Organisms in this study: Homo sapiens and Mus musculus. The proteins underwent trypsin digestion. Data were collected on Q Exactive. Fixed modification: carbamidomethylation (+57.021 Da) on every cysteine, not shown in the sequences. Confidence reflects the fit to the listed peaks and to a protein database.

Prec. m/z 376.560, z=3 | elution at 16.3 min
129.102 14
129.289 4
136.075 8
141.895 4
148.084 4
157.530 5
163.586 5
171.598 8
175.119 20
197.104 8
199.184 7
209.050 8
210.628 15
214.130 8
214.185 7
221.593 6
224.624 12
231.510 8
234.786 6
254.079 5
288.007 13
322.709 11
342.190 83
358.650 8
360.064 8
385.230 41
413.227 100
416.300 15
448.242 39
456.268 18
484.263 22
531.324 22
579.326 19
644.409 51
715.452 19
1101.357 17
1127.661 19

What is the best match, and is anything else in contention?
{"RGQAALDRLK": "99%"}

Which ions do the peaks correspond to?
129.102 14 y1-H2O
129.289 4 none
136.075 8 none
141.895 4 none
148.084 4 none
157.530 5 none
163.586 5 none
171.598 8 b3^2
175.119 20 none
197.104 8 b2-NH3
199.184 7 none
209.050 8 none
210.628 15 none
214.130 8 b2
214.185 7 none
221.593 6 none
224.624 12 none
231.510 8 none
234.786 6 none
254.079 5 none
288.007 13 none
322.709 11 y5^2
342.190 83 b3
358.650 8 none
360.064 8 none
385.230 41 y7-NH3^2
413.227 100 b4
416.300 15 y3
448.242 39 none
456.268 18 a5
484.263 22 b5
531.324 22 y4
579.326 19 none
644.409 51 y5
715.452 19 y6
1101.357 17 none
1127.661 19 prec